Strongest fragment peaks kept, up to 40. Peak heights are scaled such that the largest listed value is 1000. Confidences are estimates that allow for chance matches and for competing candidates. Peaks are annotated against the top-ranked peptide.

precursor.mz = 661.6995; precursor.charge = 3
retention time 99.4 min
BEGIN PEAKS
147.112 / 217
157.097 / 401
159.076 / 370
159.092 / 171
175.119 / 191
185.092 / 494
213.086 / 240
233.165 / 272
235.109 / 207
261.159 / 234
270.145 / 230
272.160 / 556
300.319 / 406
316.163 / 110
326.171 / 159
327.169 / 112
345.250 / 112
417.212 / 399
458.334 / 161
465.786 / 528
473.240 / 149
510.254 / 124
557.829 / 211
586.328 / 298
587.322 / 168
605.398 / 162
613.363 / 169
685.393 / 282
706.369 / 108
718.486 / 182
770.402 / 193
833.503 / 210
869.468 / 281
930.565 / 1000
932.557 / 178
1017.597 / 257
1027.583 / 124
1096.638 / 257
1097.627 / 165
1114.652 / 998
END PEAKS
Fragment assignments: 147.112 y1, 345.250 y3, 458.334 y4, 605.398 y5, 718.486 y6, 930.565 y8, 465.786 y8++, 1017.597 y9, 1114.652 y10, 557.829 y10++, 159.076 b2, 272.160 b3, 706.369 b7, 1096.638 y10-H2O, 1097.627 y10-NH3, 587.322 b6-H2O, 157.097 internal-PS-CO, 185.092 internal-PS, 213.086 internal-PD, 233.165 internal-IF-CO, 235.109 internal-FS, 261.159 internal-IF, 326.171 internal-PDI, 473.240 internal-PDIF, 510.254 internal-PSPDI, 685.393 internal-PDIFLV
Possible identities:
  SAIFSVTYPSPDIFLVVK, secure, 99%
Molecular formula: C96H147N19O26
Mass error: +0.1 ppm
Intensity explained: 72%
Cleavages seen: 11 of 17
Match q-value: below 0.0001
Residues whose order the peaks leave open: S1-A2, F4-T7, P11-D12

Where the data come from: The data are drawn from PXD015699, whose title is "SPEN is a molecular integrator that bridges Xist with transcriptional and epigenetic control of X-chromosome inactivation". Sample: Mus musculus. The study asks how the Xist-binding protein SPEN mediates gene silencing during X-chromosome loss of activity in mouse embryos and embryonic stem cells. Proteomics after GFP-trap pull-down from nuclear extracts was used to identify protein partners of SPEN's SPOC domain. Recorded for this sample: material: nuclear extract; extract: GFP-trap immunoprecipitate. The proteins were cleaved with trypsin. Precursors were fragmented using HCD; instrument: Q Exactive HF-X.